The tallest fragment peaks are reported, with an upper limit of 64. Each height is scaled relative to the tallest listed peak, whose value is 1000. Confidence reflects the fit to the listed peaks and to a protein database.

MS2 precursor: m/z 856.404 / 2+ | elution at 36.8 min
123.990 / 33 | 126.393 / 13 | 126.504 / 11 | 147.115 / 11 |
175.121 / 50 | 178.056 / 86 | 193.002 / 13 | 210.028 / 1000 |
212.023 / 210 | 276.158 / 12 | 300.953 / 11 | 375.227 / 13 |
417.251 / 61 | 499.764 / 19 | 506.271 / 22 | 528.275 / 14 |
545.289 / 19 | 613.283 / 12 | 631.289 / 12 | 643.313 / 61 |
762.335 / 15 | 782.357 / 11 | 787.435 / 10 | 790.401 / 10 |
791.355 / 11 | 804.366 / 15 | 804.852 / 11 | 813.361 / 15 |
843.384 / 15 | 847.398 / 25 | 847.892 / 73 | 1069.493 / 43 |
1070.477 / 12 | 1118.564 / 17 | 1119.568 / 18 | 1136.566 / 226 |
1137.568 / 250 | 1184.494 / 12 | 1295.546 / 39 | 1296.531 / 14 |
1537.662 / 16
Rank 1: RELEDAESSYDLER - 0.90
Chemical formula: C70H110N20O30
Monoisotopic mass: 1710.7697 Da
Matched intensity: 17%
Bonds covered: 6 of 13
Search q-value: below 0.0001
Assigned peaks:
175.121 → y1
417.251 → y3
528.275 → b4
643.313 → b5
782.357 → y6
843.384 → b7
847.398 → parent-18^2
847.892 → parent-17^2
1069.493 → y9
1184.494 → y10
1295.546 → b11
1296.531 → y11-17
1537.662 → b13

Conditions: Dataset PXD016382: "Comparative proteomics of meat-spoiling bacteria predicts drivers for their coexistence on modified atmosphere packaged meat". Protease for the digest: trypsin. MS instrument: Q Exactive HF-X | fragmentation: HCD.